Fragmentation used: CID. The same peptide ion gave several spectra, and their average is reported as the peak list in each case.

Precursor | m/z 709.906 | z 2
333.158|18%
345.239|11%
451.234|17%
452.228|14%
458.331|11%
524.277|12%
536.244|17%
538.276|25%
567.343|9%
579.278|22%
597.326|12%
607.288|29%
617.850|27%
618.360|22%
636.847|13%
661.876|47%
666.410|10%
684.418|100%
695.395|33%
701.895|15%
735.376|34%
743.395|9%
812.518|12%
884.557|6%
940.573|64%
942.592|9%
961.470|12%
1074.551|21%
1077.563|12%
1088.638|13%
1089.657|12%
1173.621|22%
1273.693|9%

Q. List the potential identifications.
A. PSFFGAKPELVVK (confident)

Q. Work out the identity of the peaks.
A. 458.331 y(4)+ | 684.418 y(6)+ | 812.518 y(7)+ | 940.573 y(9)+ | 536.244 b(5)+ | 607.288 b(6)+ | 735.376 b(7)+ | 961.470 b(9)+ | 1074.551 b(10)+ | 1173.621 b(11)+ | 636.847 b(12)++ | 666.410 y(6)-H2O+ | 579.278 a(6)+

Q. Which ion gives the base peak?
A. The peak at m/z 684.418 is the ion y(6)+, which here means the last 6 residues (PELVVK), charge 1+.

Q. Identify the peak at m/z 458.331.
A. That's y(4)+ at m/z 458.331, in other words the last 4 residues (LVVK), charge 1+.